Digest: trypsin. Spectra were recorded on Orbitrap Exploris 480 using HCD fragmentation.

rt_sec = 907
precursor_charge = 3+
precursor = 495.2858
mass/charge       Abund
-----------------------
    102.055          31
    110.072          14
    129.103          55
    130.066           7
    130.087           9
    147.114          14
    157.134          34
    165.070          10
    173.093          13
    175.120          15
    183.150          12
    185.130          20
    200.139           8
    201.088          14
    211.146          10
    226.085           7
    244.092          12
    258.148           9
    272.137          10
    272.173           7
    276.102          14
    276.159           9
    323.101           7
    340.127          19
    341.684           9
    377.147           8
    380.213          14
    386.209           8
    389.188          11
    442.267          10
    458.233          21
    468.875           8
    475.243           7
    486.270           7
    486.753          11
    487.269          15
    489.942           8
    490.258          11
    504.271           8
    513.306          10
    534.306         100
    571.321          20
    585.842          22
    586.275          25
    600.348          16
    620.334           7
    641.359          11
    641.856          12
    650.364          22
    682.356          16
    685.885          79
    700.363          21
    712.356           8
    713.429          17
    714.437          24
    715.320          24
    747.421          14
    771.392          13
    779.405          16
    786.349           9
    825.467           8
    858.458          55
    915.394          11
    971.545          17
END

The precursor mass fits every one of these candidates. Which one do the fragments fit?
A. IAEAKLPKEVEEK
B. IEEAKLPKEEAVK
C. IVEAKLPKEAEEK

It's A: IAEAKLPKEVEEK. The matched b and y ions number 11 for A, 2 for B and 3 for C.

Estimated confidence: near certain
Ion assignments: 147.114 y1+ | 276.159 y2+ | 504.271 y4+ | 858.458 y7+ | 971.545 y8+ | 486.270 y8++ | 585.842 y10++ | 650.364 y11++ | 685.885 y12++ | 185.130 b2+ | 513.306 b5+ | 129.103 y1-H2O+ | 130.087 y1-NH3+ | 258.148 y2-H2O+ | 130.066 y2-NH3++ | 641.359 y11-H2O++ | 641.856 y11-NH3++ | 157.134 a2+ | 442.267 internal EAKL | 712.356 internal PKEVEE | 102.055 imm(E)
Probable co-eluting peptide: DRWQEAELSHSK (3+, m/z 495.91): 272.137 b2+ | 571.321 y5+ | 586.275 b4+ | 700.363 y6+ | 715.320 b5+ | 915.394 b7+